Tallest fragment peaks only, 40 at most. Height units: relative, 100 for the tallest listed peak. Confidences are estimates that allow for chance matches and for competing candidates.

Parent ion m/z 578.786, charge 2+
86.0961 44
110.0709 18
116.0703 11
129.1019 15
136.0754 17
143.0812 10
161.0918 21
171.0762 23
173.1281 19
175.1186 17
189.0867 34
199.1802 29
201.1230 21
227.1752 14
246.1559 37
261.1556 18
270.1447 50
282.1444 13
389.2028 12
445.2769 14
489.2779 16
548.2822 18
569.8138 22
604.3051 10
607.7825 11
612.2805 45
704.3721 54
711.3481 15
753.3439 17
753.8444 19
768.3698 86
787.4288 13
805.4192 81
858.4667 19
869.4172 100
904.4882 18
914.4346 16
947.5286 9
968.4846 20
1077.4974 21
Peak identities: 175.1186 [y1+], 612.2805 [y4+], 711.3481 [y5+], 768.3698 [y6+], 869.4172 [y7+], 968.4846 [y8+], 189.0867 [b2+], 389.2028 [b4+], 548.2822 [y4-CH4SO+], 704.3721 [y6-CH4SO+], 805.4192 [y7-CH4SO+], 904.4882 [y8-CH4SO+], 171.0762 [b2-H2O+], 270.1447 [b3-H2O+], 161.0918 [a2+], 173.1281 [TV-CO internal], 201.1230 [TV internal]
Putative peptide: STVTGVE[+14.0157]M[+15.9949]FR (0.90)
Mods: methylation on E7 and oxidation on M8 | Elemental formula: C49H81N13O17S | Monoisotopic mass: 1155.5594 Da | Matched intensity: 61% | Cleavages seen: 6 of 9 | Protein: Elongation factor Tu (tuf, A0A2G9IHV0) | Location: 255-264 | Taxon: Prevotella intermedia

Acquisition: Taxon: Prevotella intermedia ATCC 25611 = DSM 20706. The sample: strain: ATCC 25611. Enzyme: trypsin. MS instrument: Orbitrap Fusion Lumos.